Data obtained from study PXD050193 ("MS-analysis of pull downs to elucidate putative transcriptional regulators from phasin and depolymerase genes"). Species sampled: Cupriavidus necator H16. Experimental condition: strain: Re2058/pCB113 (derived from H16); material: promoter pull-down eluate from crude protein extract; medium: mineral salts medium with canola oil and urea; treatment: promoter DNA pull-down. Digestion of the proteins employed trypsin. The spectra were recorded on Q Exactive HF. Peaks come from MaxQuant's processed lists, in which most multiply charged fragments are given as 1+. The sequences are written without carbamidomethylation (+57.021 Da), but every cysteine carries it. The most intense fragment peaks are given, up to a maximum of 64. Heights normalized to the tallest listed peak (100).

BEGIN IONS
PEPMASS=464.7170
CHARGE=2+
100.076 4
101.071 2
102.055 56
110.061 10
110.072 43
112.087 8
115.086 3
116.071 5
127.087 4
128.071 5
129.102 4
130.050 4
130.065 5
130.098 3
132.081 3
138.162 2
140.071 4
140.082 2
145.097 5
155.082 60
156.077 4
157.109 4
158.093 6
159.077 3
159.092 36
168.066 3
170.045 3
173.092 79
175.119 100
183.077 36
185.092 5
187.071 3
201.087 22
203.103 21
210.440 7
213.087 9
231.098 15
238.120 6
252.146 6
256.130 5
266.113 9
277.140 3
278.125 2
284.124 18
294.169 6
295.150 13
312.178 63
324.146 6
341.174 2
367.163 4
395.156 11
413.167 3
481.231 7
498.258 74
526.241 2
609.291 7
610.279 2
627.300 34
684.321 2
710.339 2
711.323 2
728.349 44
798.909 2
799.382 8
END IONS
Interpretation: EATEWHR (high, 99%)
Elemental formula: C40H57N13O13; Intensity explained: 78%; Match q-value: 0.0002; Source protein: Single-stranded DNA-binding protein (ssb, P59927); Taxon: Cupriavidus necator; Neutral mass: 927.419 Da; Residues whose order the peaks leave open: none
Ion assignments: 102.06 = a1, 110.07 = immonium H, 112.09 = immonium R-NH3, 157.11 = y1-H2O, 158.09 = y1-NH3, 159.09 = immonium W, 173.09 = a2, 175.12 = y1, 183.08 = b2-H2O, 201.09 = b2, 203.10 = int(TE-CO), 213.09 = int(TE-H2O), 231.10 = int(TE), 284.12 = b3-H2O, 294.17 = y2-H2O, 295.15 = y2-NH3, 312.18 = y2, 324.15 = int(WH), 413.17 = b4-H2O, 481.23 = y3-NH3, 498.26 = y3, 609.29 = y4-H2O, 610.28 = y4-NH3, 627.30 = y4, 710.34 = y5-H2O, 711.32 = y5-NH3, 728.35 = y5, 799.38 = y6